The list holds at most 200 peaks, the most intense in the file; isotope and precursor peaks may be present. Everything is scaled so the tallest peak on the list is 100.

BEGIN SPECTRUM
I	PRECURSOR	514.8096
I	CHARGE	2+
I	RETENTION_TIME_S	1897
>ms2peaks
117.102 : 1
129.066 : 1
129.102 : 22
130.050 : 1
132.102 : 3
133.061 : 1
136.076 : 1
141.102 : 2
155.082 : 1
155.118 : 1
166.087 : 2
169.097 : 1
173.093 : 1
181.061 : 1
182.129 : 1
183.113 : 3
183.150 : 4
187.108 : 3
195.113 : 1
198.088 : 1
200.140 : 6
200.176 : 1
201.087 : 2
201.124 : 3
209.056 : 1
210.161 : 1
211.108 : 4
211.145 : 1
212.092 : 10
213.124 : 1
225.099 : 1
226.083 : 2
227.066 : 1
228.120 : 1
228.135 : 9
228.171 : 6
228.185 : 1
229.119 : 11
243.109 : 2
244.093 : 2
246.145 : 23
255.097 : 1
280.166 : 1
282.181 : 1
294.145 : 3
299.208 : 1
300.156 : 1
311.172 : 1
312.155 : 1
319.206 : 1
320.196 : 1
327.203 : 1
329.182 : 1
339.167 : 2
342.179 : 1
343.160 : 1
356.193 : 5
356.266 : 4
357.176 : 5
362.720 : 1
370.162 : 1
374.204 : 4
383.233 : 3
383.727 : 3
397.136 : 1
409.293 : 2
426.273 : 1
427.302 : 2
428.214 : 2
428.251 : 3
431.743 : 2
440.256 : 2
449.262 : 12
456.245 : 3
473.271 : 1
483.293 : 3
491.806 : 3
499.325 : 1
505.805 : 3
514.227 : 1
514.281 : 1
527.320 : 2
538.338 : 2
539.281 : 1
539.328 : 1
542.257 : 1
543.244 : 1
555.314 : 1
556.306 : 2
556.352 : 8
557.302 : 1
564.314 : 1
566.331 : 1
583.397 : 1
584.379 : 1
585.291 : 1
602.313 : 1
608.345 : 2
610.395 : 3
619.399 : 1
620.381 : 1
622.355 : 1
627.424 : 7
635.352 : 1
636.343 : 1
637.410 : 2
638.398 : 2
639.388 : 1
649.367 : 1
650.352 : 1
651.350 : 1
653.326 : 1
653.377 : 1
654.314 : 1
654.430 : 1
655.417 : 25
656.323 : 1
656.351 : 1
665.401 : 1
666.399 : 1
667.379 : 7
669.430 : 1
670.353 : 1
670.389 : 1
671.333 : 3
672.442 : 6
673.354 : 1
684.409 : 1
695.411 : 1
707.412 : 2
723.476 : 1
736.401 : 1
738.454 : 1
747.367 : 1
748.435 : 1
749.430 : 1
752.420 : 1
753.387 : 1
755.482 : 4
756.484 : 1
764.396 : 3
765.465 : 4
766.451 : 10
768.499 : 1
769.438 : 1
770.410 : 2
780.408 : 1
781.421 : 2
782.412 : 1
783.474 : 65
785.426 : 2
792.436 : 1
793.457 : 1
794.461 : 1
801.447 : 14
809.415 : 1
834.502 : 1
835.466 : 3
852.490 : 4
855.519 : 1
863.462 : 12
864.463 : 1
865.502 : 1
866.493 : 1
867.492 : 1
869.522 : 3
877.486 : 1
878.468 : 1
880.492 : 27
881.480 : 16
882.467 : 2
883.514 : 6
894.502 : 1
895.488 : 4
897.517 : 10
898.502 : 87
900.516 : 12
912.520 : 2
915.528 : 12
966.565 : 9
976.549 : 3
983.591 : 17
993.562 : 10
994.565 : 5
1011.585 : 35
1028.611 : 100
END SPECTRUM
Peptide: KVKAEVQNL, probability 0.99
Mods: none; Error: +2.0 ppm; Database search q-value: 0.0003; Observed mass: 1027.605 Da; Residues whose order the peaks leave open: none
Peak assignments: y1 at 132.102, a2 at 200.176, b2-H2O at 210.161, b2-NH3 at 211.145, y2-H2O at 228.135, b2 at 228.171, y2-NH3 at 229.119, y2 at 246.145, int(VKA) at 299.208, int(AEV) at 300.156, int(KAE-H2O) at 311.172, b6-H2O 2+ at 319.206, int(KAE) at 329.182, int(VQN) at 342.179, y3-H2O at 356.193, b3 at 356.266, y3-NH3 at 357.176, y3 at 374.204, b7-H2O 2+ at 383.233, b7-NH3 2+ at 383.727, b4-H2O at 409.293, b4 at 427.302, int(AEVQ) at 428.214, int(VKAE) at 428.251, b8-H2O 2+ at 440.256, b8 2+ at 449.262, y4-NH3 at 456.245, y4 at 473.271, p-H2O 2+ at 505.805, b5-H2O at 538.338, b5 at 556.352, y5-NH3 at 585.291, y5 at 602.313, a6 at 627.424, b6-H2O at 637.410, b6 at 655.417, y6-NH3 at 656.323, y6 at 673.354, a7 at 755.482, a7 M+1 at 756.484, b7-H2O at 765.465, b7-NH3 at 766.451, b7 at 783.474, y7 at 801.447, a8 at 869.522, b8-NH3 at 880.492, b8 at 897.517, y8 at 900.516, p at 1028.611

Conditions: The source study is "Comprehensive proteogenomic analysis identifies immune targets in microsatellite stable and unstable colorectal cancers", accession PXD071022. Organism(s): Homo sapiens. Sample conditions: material: primary tumor tissue (colon); clinical group: colorectal adenocarcinoma; extract: HLA class I peptides (W6/32 immunoprecipitation). The peptides were measured without protease digestion. Mass spectrometer used: Orbitrap Ascend.